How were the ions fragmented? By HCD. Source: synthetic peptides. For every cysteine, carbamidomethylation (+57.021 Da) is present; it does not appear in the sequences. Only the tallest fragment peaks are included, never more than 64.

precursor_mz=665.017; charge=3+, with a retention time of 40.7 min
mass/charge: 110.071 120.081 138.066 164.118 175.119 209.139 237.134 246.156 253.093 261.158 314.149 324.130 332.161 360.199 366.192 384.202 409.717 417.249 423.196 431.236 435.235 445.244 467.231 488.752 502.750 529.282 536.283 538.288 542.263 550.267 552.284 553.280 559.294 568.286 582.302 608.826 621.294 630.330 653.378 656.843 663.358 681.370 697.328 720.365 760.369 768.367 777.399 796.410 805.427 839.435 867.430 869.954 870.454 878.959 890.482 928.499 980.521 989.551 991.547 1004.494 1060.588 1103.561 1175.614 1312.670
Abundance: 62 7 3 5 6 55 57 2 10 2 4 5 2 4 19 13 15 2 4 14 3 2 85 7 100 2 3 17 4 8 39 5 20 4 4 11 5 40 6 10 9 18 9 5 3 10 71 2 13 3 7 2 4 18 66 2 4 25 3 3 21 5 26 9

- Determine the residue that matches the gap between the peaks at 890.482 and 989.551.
  The residue mass of valine (V) is 99.068, which matches the gap of 99.069.

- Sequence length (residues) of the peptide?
  18 residues long.

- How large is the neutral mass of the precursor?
  1992.029 Da = 3 × (m/z − 1.00728).

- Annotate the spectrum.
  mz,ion
175.119,y1 +R
246.156,y2 +A
360.199,y3 +N
431.236,y4 +A
559.294,y5 +Q
630.330,y6 +A
777.399,y7 +F
890.482,y8 +L
989.551,y9 +V
1060.588,y10 +A
1175.614,y11 +D
1312.670,y12 +H
656.843,y12++
805.427,y15++ +PSI
878.959,y16++ +F
928.499,y17++ +V
237.134,b2 +HV
384.202,b3 +F
568.286,b5 +PS
681.370,b6 +I
409.717,b7++ +H
467.231,b8++ +D
1004.494,b9 +A
502.750,b9++
1103.561,b10 +V
552.284,b10++
608.826,b11++ +L
542.263,y5-NH3
760.369,y7-NH3
869.954,y16-H2O++
870.454,y16-NH3++
366.192,b3-H2O
663.358,b6-H2O
209.139,a2
653.378,a6
253.093,internal HD
261.158,internal LF
314.149,internal FPS-H2O
324.130,internal HDA
332.161,internal FPS
423.196,internal HDAV
435.235,internal PSIH
445.244,internal FPSI
621.294,internal PSIHDA
110.071,immonium H
120.081,immonium F

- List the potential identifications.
  HVFPSIHDAVLFAQANAR - 99%